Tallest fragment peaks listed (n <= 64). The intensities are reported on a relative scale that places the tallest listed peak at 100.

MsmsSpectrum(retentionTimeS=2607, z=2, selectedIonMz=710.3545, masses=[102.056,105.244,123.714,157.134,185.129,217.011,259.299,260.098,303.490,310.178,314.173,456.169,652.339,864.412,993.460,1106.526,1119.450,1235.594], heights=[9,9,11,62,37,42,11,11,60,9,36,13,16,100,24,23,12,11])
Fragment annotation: 102.056 is imm E, 157.134 is a2, 185.129 is b2, 310.178 is y2, 314.173 is b3, 652.339 is y5, 864.412 is y7, 993.460 is y8, 1106.526 is y9, 1235.594 is y10
Putative peptide: AIELEPDNEVYK (99%)
Mods: none
Calculated mass: 1418.6929 Da
Precursor mass error: +1.1 ppm
From protein: LD24721p (Sgt, Q9VJD4)
Location: 210-221
Observed mass: 1418.694 Da
Order not fixed by the main ion series: A1-I2, P6-D7, N8-V10, Y11-K12

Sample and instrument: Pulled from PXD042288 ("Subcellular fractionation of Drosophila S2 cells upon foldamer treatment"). Sampled organism(s): Drosophila melanogaster. Sample conditions: material: cultured cells; medium: Schneider's Drosophila medium; time: 48 h. Protease used: trypsin. Acquisition: HCD on Q Exactive HF.